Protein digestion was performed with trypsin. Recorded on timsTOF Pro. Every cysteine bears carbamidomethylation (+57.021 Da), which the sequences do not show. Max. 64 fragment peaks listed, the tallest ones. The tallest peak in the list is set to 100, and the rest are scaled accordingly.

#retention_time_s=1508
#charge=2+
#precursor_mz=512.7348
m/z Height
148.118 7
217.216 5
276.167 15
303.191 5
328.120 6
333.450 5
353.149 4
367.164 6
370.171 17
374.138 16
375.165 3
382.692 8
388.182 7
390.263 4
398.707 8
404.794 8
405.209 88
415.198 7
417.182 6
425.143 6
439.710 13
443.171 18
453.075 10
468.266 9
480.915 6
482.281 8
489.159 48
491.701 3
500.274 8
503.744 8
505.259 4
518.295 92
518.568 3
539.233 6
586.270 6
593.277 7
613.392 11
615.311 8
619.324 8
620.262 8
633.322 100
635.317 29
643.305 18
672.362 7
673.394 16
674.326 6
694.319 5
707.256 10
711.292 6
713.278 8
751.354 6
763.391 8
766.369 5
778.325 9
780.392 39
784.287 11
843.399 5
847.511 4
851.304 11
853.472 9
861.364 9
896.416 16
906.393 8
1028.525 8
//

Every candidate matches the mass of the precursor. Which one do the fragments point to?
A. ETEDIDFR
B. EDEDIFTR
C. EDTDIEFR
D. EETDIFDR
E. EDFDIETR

E
Matched b and y ions: 0 for A, 2 for B, 1 for C, 1 for D and 6 for E.

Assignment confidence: 99%
Marked peaks:
633.322: y5
518.295: y4
405.209: y3
489.159: b4-H2O
780.392: y6
374.138: b3-H2O
276.167: y2
620.262: b5
615.311: y5-H2O
388.182: y3-NH3